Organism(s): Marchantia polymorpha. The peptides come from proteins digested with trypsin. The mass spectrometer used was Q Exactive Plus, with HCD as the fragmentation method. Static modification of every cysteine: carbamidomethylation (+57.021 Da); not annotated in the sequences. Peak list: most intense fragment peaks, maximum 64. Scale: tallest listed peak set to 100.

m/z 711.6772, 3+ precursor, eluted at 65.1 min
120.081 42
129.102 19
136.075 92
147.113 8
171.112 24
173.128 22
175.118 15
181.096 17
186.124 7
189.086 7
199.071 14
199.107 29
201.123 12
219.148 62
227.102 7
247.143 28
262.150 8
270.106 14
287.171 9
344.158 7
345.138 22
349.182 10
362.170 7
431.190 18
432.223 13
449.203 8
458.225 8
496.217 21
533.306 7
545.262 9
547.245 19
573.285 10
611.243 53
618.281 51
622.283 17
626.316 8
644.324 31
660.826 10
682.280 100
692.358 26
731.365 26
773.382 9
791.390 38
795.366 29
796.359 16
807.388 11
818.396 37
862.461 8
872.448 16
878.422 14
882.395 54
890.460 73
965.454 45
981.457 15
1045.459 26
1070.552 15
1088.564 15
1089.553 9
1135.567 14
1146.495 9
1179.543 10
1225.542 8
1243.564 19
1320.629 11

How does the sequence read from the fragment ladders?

In neutral form, the 3+ precursor at m/z 711.6772 has a mass of 2132.010 Da.

y series (read from the C-terminus; start 19.018, water plus a proton):
y1 175.118: +156.100 = R
y2 262.150: +87.032 = S
y3 349.182: +87.032 = S
y4 496.217: +147.035 = M(+15.99)
y5 611.243: +115.026 = D
y6 682.280: +71.037 = A
y7 795.366: +113.086 = L/I
y8 882.395: +87.029 = S
y9 1045.459: +163.064 = Y
y10 1146.495: +101.036 = T
y11 1243.564: +97.069 = P
Subtracting the last y ion from MH+: 889.45 = residues left unassigned

The b-ion series, read from the N-terminus, with a start of 1.007 (one proton):
b2 247.143: +246.136 = maybe F + V; order not shown
b? 533.306: +286.163 = residues left unassigned
b? 791.390: +258.084 = tentatively E + E
b? 890.460: +99.070 = V
b? 1088.564: +198.104 = maybe P + T; order not shown

These singly charged ions give only part of the sequence: {246.136}{286.163}{258.084}VPTYSLADM(+15.99)SSR. L stands for leucine or isoleucine, which have the same mass.

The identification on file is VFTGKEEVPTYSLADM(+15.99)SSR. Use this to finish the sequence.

- VF: calculated 246.137, observed 246.136
- TGK: calculated 286.164, observed 286.163
- EE: calculated 258.085, observed 258.084
The whole peptide comes to 2132.010 Da, against 2132.010 measured.

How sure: very strong, 99%
Identified fragments: 120.081 imm. F; 136.075 imm. Y; 171.112 int PT-CO; 173.128 int SL-CO; 175.118 y1+; 181.096 int PT-H2O; 186.124 int GK; 199.107 int PT; 201.123 int SL; 219.148 a2+; 247.143 b2+; 262.150 y2+; 287.171 int TGK; 344.158 int PTY-H2O; 349.182 y3+; 362.170 int PTY; 449.203 int PTYS; 496.217 y4+; 533.306 b5+; 547.245 y5-CH4SO+; 611.243 y5+; 618.281 y6-CH4SO+; 622.283 y11++; 626.316 b11++; 660.826 b12-H2O++; 682.280 y6+; 731.365 y7-CH4SO+; 773.382 b7-H2O+; 791.390 b7+; 795.366 y7+; 818.396 y8-CH4SO+; 862.461 a8+; 872.448 b8-H2O+; 882.395 y8+; 890.460 b8+; 981.457 y9-CH4SO+; 1045.459 y9+; 1070.552 b10-H2O+; 1088.564 b10+; 1146.495 y10+; 1225.542 y11-H2O+; 1243.564 y11+